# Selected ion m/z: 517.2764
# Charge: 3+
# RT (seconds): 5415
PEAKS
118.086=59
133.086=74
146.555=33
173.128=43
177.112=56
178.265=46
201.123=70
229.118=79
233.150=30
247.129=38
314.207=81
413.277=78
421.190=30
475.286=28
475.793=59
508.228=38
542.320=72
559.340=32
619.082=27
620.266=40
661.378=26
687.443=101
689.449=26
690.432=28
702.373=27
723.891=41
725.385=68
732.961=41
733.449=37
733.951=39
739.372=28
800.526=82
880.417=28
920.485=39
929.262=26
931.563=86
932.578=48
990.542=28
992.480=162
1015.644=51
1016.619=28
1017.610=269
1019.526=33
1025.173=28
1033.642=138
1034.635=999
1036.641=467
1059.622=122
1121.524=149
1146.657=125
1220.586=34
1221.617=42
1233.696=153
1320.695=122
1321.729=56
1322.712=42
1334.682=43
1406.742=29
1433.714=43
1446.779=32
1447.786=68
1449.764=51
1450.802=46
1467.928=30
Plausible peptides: {"SLIVEKIMQSSSEV": "99%"}
Elemental formula: C66H116N16O24S
Theoretical neutral mass: 1548.8069 Da
Precursor error: +0.3 ppm
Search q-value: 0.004
Protein match: 60 kDa heat shock protein, mitochondrial (HSPD1, P10809)
Location: 488-501
Measured neutral mass: 1548.807 Da
Stretches of unproven order: none
Annotated peaks:
992.480	z9
1233.696	c11
1121.524	z10
1146.657	c10
1059.622	c9
687.443	c6
931.563	c8
800.526	c7
314.207	b3
229.118	y2-H2O
413.277	b4
542.320	b5
201.123	b2
725.385	c13 2+
118.086	y1
1449.764	c13
173.128	a2
1334.682	z12+H
723.891	z13 2+
620.266	z6
247.129	y2
508.228	y5
1220.586	z11
559.340	c5
1446.779	z13
421.190	y4
880.417	y8

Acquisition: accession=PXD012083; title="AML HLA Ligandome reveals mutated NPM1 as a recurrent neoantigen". The biological source of the sample is Homo sapiens. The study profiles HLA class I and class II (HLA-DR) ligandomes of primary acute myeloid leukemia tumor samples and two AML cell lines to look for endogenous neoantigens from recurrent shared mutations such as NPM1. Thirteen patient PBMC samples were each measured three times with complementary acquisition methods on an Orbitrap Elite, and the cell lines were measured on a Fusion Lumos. Recorded for this sample: clinical group: acute myeloid leukemia; extract: HLA-bound peptides (immunoprecipitation). Measurement was carried out with no protease digestion. The spectra were recorded with EThcD fragmentation.